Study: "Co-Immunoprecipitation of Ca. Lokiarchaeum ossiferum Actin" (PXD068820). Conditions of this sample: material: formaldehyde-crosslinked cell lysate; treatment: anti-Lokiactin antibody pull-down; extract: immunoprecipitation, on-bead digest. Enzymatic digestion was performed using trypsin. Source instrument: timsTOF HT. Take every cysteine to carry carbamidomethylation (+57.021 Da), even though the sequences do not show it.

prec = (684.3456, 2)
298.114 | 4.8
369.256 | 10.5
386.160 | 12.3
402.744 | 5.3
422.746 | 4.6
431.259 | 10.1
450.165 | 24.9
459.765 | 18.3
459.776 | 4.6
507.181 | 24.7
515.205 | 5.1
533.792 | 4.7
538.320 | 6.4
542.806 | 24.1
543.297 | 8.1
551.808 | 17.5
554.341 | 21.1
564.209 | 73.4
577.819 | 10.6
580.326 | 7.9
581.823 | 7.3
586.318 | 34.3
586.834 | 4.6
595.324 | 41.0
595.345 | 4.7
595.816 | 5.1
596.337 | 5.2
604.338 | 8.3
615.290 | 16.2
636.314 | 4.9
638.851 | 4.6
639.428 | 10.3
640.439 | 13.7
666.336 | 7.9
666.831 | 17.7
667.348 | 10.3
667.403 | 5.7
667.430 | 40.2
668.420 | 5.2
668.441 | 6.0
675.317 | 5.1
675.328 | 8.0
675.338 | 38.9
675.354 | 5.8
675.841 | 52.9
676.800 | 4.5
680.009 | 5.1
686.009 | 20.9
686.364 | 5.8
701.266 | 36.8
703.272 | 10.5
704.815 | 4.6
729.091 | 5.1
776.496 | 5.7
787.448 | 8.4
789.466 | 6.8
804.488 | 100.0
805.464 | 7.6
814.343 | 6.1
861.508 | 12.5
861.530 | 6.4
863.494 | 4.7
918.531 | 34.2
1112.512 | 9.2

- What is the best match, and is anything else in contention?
  RVLGQLHGGPSSC (confident, 99%)

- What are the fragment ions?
  y4 (450.165) | y5 (507.181) | y6 (564.209) | y7 (701.266) | y8 (814.343) | y11 (1112.512) | b3 (369.256) | b5 (554.341) | b6 (667.430) | b7 (804.488) | b7++ (402.744) | b8 (861.508) | b8++ (431.259) | b9 (918.531) | b9++ (459.765) | b11++ (551.808) | b12++ (595.324) | b7-NH3 (787.448) | b8-NH3++ (422.746) | b11-H2O++ (542.806) | b11-NH3++ (543.297) | b12-H2O++ (586.318) | a6 (639.428) | precursor-H2O++ (675.338) | precursor-NH3++ (675.841)

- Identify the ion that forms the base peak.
  m/z 804.488: b7, the first 7 residues (RVLGQLH), charge 1+.

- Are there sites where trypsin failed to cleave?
  The missed-cleavage count is 1, with no cut after R1.

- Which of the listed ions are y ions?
  y4, y5, y6, y7, y8 and y11.

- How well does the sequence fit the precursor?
  Using the theoretical m/z of 684.3461, one obtains an error of -0.7 ppm.